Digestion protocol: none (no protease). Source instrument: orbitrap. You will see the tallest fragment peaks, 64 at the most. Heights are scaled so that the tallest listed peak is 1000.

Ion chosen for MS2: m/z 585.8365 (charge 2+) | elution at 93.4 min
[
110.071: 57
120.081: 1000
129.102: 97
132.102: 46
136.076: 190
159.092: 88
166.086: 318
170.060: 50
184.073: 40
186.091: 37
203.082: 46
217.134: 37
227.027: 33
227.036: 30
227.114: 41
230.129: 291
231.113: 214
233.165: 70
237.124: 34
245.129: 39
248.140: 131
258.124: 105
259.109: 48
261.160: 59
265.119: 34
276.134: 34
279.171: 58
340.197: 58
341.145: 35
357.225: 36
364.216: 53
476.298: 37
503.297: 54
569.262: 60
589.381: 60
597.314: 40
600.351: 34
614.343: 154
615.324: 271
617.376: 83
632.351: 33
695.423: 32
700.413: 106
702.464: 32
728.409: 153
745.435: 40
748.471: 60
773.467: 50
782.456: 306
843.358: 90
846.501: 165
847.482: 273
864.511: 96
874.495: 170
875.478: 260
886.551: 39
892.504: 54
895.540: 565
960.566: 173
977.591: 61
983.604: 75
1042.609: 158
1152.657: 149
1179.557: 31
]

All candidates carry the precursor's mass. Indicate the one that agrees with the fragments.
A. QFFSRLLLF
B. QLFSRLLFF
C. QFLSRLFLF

The answer is C. A count of matched b and y ions gives 8 for A, 7 for B and 11 for C.

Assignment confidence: confident
Peak annotations:
- Imm-F, 120.081
- y1, 166.086
- a2, 248.140
- b2-H2O, 258.124
- b2-NH3, 259.109
- y2-H2O, 261.160
- b2, 276.134
- y2, 279.171
- internal LSR, 357.225
- b6-H2O²⁺, 364.216
- b8²⁺, 503.297
- b5-H2O, 614.343
- b5-NH3, 615.324
- b5, 632.351
- y5, 695.423
- b6-NH3, 728.409
- b6, 745.435
- y6, 782.456
- a7, 864.511
- b7-H2O, 874.495
- b7-NH3, 875.478
- b7, 892.504
- y7, 895.540
- y8, 1042.609